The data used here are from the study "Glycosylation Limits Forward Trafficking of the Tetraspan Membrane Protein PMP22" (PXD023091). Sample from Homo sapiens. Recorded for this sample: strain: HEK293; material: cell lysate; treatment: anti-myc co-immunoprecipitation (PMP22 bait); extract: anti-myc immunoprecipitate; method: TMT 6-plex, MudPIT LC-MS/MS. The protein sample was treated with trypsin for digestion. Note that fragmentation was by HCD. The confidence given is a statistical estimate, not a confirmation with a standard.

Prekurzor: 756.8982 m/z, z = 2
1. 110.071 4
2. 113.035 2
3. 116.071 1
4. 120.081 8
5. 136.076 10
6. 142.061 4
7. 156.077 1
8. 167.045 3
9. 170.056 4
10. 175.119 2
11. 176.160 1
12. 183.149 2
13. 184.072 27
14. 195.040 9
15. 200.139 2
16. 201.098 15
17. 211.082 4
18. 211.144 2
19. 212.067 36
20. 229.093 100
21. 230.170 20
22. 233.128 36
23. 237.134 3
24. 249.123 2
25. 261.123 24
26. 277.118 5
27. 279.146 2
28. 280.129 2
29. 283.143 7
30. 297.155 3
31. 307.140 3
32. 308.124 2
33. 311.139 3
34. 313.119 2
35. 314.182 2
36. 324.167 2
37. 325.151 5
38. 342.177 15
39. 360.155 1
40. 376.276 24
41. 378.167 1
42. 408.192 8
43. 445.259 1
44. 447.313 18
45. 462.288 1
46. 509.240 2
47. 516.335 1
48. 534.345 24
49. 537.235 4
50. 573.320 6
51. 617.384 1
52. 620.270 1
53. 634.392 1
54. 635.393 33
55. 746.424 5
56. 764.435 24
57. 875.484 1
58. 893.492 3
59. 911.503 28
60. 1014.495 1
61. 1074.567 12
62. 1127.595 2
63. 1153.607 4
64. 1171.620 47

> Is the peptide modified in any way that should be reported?
Yes, record a TMT 6/10/11-plex tag on K11.

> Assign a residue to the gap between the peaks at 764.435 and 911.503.
The spacing comes out at 147.068. That corresponds to phenylalanine (F), residue mass 147.068.

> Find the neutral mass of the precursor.
1511.782 Da, which is the difference m/z − 1.00728 multiplied by 2.

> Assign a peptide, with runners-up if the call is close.
NNIPYFETSAK[TMT6plex]
Match confidence: 0.99

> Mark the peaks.
ion	m/z
Imm-F	120.08
Imm-Y	136.08
int IP-CO	183.15
a2+	201.10
b2-H2O+	211.08
int IP	211.14
b2-NH3+	212.07
b2+	229.09
whole tag	230.17
int PY-CO	233.13
int FE-CO	249.12
int PY	261.12
int FE	277.12
int YF-CO	283.14
int YF	311.14
a3+	314.18
b3-H2O+	324.17
b3-NH3+	325.15
b3+	342.18
int FET-H2O	360.16
y1+	376.28
int FET	378.17
int PYF	408.19
y2+	447.31
y3-H2O+	516.34
y3+	534.35
int PYFE	537.24
y4-H2O+	617.38
y4+	635.39
y5-H2O+	746.42
y5+	764.44
y6-H2O+	893.49
y6+	911.50
y7+	1074.57
y8-H2O+	1153.61
y8+	1171.62

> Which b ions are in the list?
b2 and b3.

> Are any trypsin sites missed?
No missed cleavages.

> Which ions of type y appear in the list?
y1, y2, y3, y4, y5, y6, y7 and y8.